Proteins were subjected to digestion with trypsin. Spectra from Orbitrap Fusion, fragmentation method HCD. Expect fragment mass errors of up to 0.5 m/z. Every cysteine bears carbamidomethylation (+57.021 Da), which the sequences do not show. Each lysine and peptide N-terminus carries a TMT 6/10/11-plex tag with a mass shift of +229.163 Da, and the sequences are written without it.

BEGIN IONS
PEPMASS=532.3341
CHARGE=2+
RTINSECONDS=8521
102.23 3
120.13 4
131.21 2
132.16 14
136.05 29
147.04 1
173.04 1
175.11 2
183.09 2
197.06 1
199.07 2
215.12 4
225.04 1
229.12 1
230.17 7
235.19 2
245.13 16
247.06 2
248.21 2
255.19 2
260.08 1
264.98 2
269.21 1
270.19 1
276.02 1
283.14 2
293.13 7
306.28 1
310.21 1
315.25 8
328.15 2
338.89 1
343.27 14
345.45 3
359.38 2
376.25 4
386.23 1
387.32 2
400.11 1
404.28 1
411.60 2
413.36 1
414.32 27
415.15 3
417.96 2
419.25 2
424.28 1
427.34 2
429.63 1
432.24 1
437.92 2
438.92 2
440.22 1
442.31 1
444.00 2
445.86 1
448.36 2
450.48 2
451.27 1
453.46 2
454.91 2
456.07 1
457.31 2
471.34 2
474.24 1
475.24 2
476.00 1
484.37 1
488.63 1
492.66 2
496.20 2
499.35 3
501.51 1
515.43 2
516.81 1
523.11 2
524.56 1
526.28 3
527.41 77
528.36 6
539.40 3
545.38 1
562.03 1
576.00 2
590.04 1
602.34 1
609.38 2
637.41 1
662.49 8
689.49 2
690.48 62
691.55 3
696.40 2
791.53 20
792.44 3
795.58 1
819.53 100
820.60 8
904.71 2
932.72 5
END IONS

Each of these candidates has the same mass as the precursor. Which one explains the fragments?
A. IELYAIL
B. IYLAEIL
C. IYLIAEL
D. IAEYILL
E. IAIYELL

Option E. b and y ions with a match: 5 for A, 6 for B, 3 for C, 6 for D and 8 for E.

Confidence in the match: 0.98
Fragment ions: 132.16 (y1), 136.05 (imm. Y), 245.13 (y2), 315.25 (a1), 343.27 (b1), 414.32 (b2), 415.15 (b2 isotope), 499.35 (a3), 527.41 (b3), 528.36 (b3 isotope), 662.49 (a4), 690.48 (b4), 691.55 (b4 isotope), 791.53 (a5), 819.53 (b5), 820.60 (b5 isotope), 932.72 (b6)